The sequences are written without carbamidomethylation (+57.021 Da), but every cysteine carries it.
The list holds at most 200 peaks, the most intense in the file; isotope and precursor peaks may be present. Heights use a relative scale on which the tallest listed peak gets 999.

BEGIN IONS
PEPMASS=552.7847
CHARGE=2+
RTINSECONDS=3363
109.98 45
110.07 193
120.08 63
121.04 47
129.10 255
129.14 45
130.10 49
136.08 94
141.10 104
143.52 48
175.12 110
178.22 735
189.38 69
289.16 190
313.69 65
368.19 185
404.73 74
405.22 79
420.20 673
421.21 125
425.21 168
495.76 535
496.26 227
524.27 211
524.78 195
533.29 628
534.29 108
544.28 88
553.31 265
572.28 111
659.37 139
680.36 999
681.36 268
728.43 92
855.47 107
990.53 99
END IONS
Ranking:
1. [Gln->pyro-Glu]-QAK[GG]FIMNR	99%
Modified residues: cyclisation to pyroglutamate on the N-terminus and a diglycine remnant of ubiquitin on K3
Calculated mass: 1103.5546 Da
Mass error: +0.2 ppm
Intensity explained: 46%
Cleavages seen: 5 of 7
Observed mass: 1103.555 Da
Labelled peaks:
- 120.08: immonium F
- 175.12: y1
- 289.16: y2
- 420.20: y3
- 421.21: y3 iso1
- 425.21: b3
- 533.29: y4
- 534.29: y4 iso1
- 572.28: b4
- 680.36: y5
- 681.36: y5 iso1

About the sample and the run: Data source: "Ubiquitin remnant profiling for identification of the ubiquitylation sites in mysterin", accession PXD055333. The analysed material came from Homo sapiens. Sample conditions: strain: HEK293T; material: cells; genotype: mysterin RING finger and ATPase mutant (H4014N/K2426A/K2775A) overexpression; extract: K-ε-GG ubiquitin remnant peptide enrichment. Enzyme: trypsin. Instrument and fragmentation method: Orbitrap Fusion Lumos, HCD.